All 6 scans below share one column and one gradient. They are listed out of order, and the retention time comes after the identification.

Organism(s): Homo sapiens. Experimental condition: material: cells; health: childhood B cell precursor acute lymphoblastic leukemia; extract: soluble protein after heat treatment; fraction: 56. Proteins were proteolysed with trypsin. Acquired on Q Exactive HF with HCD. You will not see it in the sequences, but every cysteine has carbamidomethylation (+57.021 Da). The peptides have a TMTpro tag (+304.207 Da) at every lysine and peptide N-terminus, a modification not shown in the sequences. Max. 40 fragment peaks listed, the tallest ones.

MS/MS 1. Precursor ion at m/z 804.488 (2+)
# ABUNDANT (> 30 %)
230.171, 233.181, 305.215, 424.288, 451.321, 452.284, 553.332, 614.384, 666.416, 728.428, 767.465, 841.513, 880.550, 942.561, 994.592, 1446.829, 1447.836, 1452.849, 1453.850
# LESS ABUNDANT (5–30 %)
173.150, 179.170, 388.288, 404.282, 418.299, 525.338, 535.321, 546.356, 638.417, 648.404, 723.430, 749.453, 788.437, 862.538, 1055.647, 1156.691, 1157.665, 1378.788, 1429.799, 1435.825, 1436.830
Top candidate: FTITLNYK, high, 99%
Peak labels: cleaved tag (305.215), a1 (424.288), y1 (451.321), b1 (452.284), a2 (525.338), b2-H2O (535.321), b2 (553.332), y2 (614.384), a3 (638.417), b3-H2O (648.404), b3 (666.416), y3 (728.428), b4-H2O (749.453), b4 (767.465), y4 (841.513), b5-H2O (862.538), b5 (880.550), y5 (942.561), b6 (994.592), y6 (1055.647), y7 (1156.691), b7 (1157.665)
RT (min): 49.0

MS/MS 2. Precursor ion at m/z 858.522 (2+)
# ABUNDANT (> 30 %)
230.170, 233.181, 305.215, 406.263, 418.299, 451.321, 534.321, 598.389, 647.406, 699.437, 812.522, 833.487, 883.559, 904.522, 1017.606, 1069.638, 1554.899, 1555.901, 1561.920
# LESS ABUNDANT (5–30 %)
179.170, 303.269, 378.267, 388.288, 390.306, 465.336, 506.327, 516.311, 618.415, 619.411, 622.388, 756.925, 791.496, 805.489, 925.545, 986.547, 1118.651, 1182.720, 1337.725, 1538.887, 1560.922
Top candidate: TQLWALTFK, high, 99%
Peak labels: cleaved tag (305.215), a1 (378.267), b1 (406.263), y1 (451.321), a2 (506.327), b2-H2O (516.311), b2 (534.321), y2 (598.389), a3 (619.411), b3 (647.406), y3 (699.437), a4 (805.489), y4 (812.522), b4 (833.487), y5 (883.559), b5 (904.522), b6 (1017.606), y6 (1069.638), b7 (1118.651), y7 (1182.720)
RT (min): 53.8

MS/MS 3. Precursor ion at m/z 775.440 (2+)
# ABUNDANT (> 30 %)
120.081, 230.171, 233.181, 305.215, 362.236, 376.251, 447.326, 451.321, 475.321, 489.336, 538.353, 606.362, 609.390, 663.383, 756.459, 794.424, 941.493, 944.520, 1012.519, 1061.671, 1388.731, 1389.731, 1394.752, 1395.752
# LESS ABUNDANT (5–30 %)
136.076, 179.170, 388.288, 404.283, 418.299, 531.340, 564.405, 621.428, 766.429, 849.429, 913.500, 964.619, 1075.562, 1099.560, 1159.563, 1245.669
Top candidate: GIMGMFASK, high, 99%
Peak labels: imm. F (120.081), cleaved tag (305.215), b1 (362.236), a2 (447.326), y1 (451.321), b2 (475.321), y2 (538.353), b3 (606.362), y3 (609.390), b4 (663.383), y4 (756.459), parent-H2O++ (766.429), b5 (794.424), a6 (913.500), b6 (941.493), y6 (944.520), y7 (1075.562), b8 (1099.560)
RT (min): 49.8

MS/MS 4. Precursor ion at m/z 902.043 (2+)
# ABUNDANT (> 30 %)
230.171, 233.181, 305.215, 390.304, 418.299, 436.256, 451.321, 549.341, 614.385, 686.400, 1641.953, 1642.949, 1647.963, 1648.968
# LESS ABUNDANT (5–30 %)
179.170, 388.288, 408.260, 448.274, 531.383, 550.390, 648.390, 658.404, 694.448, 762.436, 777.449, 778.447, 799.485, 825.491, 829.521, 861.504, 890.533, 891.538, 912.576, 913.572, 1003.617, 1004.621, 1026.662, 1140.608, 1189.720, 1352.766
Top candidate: ILYMSNNLVK, high, 99%
Peak labels: cleaved tag (305.215), a1 (390.304), b1 (418.299), y1 (451.321), b2 (531.383), y2 (550.390), b3 (694.448), b4 (825.491), b7 (1140.608), b9 (1352.766)
RT (min): 49.7

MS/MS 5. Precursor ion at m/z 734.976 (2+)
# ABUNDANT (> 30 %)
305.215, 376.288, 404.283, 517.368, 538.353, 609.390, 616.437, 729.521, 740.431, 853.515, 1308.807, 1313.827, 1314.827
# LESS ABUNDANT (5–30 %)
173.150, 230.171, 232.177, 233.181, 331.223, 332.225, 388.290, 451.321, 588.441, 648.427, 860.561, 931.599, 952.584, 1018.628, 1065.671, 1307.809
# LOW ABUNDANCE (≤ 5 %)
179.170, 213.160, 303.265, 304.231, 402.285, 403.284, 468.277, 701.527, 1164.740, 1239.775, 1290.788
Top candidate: VLVLMASK, high, 99%
Peak labels: LV internal (213.160), cleaved tag (305.215), a1 (376.288), b1 (404.283), y1 (451.321), y6-NH3++ (468.277), b2 (517.368), y2 (538.353), a3 (588.441), y3 (609.390), b3 (616.437), a4 (701.527), b4 (729.521), y4 (740.431), y5 (853.515), b5 (860.561), b6 (931.599), y6 (952.584), b7 (1018.628), y7 (1065.671)
RT (min): 51.2

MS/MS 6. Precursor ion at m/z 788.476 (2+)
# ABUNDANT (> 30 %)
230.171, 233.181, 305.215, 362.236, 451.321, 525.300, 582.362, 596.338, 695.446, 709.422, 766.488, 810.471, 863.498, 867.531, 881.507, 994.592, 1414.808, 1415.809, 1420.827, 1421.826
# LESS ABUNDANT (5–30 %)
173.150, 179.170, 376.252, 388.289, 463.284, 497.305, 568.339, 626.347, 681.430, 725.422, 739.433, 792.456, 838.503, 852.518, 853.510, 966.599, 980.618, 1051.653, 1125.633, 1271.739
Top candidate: GYALTAIMK, fairly high, 85%; else GYALTALMK, very low, 15%
I/L variants: identical fragment masses.
Peak labels for the leading candidate: cleaved tag (305.215), b1 (362.236), y1 (451.321), a2 (497.305), b2 (525.300), a3 (568.339), y2 (582.362), b3 (596.338), a4 (681.430), y3 (695.446), b4 (709.422), y4 (766.488), b5-H2O (792.456), b5 (810.471), a6 (853.510), b6-H2O (863.498), y5 (867.531), b6 (881.507), a7 (966.599), y6 (980.618), b7 (994.592), y7 (1051.653), b8 (1125.633)
RT (min): 47.2